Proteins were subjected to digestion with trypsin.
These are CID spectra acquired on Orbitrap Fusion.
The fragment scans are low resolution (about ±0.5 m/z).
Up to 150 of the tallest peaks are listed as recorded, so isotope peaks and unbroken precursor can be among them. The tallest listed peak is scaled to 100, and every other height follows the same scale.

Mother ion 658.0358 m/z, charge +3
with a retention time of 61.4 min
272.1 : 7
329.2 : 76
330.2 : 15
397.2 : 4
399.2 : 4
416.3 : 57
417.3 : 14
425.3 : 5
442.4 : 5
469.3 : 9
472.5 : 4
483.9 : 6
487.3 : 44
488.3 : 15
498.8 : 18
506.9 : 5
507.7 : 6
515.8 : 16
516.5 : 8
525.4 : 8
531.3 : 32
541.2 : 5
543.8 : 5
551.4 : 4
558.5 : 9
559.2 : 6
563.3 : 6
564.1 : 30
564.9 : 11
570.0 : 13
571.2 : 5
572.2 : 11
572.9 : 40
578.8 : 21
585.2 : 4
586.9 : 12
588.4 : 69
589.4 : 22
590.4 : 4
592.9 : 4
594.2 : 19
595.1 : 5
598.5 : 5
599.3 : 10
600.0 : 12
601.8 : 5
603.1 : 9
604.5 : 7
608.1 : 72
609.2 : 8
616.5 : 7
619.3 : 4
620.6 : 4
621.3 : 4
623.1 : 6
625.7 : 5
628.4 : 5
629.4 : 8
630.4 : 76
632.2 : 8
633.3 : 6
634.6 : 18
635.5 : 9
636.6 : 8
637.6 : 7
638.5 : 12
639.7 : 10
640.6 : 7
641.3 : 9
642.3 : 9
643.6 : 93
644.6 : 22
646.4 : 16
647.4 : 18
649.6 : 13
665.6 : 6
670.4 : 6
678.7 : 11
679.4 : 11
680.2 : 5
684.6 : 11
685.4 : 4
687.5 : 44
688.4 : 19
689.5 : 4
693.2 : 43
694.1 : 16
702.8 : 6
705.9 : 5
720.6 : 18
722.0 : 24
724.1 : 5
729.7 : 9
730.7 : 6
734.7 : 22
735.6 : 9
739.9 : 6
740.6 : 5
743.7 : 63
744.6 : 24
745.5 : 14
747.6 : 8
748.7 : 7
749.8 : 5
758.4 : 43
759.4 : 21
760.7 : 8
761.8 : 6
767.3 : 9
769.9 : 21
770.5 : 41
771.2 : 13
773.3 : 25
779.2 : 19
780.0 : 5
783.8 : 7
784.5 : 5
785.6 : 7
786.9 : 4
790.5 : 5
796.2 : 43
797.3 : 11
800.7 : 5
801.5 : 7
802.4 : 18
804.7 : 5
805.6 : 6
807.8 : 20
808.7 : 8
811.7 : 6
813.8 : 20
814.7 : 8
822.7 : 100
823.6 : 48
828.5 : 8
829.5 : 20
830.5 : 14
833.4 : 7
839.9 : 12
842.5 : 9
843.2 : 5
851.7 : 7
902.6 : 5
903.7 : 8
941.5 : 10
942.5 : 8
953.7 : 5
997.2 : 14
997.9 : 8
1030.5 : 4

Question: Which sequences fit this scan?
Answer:
* QLAREFGVELAAVTASGPR (confidence 99%)

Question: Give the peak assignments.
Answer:
m/z 329.2: y3
m/z 416.3: y4
m/z 417.3: y4 13C
m/z 469.3: b4
m/z 487.3: y5
m/z 488.3: y5 13C
m/z 515.8: b9++
m/z 588.4: y6
m/z 589.4: y6 13C
m/z 608.1: b11++
m/z 643.6: b12++
m/z 687.5: y7
m/z 688.4: y7 13C
m/z 693.2: b13++
m/z 743.7: b14++
m/z 758.4: y8
m/z 759.4: y8 13C
m/z 779.2: b15++
m/z 802.4: b7
m/z 822.7: b16++
m/z 829.5: y9
m/z 1030.5: b9